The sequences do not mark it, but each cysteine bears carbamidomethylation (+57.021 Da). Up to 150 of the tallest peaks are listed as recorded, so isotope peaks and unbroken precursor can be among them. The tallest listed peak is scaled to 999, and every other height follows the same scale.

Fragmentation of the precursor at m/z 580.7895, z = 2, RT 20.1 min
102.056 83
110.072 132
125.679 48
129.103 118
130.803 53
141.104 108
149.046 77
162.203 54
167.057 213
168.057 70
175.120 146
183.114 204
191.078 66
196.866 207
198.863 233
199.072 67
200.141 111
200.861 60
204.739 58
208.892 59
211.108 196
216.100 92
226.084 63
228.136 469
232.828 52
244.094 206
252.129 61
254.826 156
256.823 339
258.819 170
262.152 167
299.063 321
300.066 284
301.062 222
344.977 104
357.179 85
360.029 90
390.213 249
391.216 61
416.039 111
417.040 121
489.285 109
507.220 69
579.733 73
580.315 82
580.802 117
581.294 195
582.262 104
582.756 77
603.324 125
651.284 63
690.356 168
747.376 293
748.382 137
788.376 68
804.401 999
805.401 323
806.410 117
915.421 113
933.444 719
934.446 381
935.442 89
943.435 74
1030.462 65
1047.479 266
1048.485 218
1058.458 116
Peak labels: {"102.056": "Imm-E", "175.120": "y1", "200.141": "a2", "211.108": "b2-NH3", "216.100": "int. QS", "226.084": "int. NE-H2O", "228.136": "b2", "244.094": "int. NE", "262.152": "y2", "357.179": "b3", "390.213": "y3", "391.216": "y3 13C", "489.285": "y4", "603.324": "y5", "690.356": "y6", "747.376": "y7", "748.382": "y7 13C", "804.401": "y8", "805.401": "y8 13C", "806.410": "y8 13C2", "933.444": "y9", "934.446": "y9 13C", "935.442": "y9 13C2", "1030.462": "y10-NH3", "1047.479": "y10", "1048.485": "y10 13C"}
Call: INEGGSNVQSR - very high, 99%
Mods: none; Error: +5.4 ppm; Explained intensity: 54%; Measured neutral mass: 1159.564 Da; Order not shown by the fragments: none

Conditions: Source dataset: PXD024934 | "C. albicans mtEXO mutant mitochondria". This sample is of Candida albicans origin. Experimental condition: material: isolated mitochondria; extract: FASP trypsin digest. Proteolysis was carried out with trypsin. Peptides were fragmented with HCD and the spectra were recorded on LTQ Orbitrap Elite.